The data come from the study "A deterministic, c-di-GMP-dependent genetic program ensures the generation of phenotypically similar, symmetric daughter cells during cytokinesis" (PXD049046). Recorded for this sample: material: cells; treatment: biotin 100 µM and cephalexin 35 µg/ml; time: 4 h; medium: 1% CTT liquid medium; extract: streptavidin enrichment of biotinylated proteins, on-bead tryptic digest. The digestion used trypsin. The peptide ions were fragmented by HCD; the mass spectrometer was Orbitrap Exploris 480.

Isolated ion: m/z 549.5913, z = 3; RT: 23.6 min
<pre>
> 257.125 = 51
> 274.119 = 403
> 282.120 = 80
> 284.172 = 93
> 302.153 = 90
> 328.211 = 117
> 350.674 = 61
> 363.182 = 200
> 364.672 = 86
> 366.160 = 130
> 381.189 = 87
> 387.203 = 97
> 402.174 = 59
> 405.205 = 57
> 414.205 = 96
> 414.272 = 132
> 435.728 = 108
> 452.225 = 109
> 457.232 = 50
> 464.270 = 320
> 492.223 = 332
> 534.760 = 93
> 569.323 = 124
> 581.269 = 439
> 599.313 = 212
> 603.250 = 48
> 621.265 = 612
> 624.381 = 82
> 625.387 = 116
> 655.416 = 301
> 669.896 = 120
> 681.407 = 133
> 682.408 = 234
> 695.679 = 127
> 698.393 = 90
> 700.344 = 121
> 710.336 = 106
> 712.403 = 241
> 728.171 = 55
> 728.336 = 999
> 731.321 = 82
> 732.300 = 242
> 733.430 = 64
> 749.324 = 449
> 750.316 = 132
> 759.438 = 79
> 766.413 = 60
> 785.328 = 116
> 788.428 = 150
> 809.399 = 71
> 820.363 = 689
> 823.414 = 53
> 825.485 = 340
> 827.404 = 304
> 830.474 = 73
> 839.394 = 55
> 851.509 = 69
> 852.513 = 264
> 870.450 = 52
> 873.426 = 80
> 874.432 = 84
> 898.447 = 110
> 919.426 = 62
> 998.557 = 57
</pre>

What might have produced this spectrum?
SHGVAEFVAQEEMGR
Certainty: high, 99%
Other possibilities: -

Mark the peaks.
  282.120 b3
  363.182 y3
  364.672 b7++
  366.160 y6-H2O++
  381.189 b4
  402.174 y7-NH3++
  405.205 b8-H2O++
  414.205 b8++
  452.225 b5
  492.223 y4
  581.269 b6
  603.250 y5-H2O
  621.265 y5
  700.344 a7
  728.336 b7
  731.321 y6-H2O
  732.300 y6-NH3
  749.324 y6
  809.399 b8-H2O
  820.363 y7
  827.404 b8
  870.450 a9
  898.447 b9
  919.426 y8
Likely interfering peptide: IMGIGPAPAIR (2+), giving b3 302.153, y6 624.381, y7 681.407, y9 851.509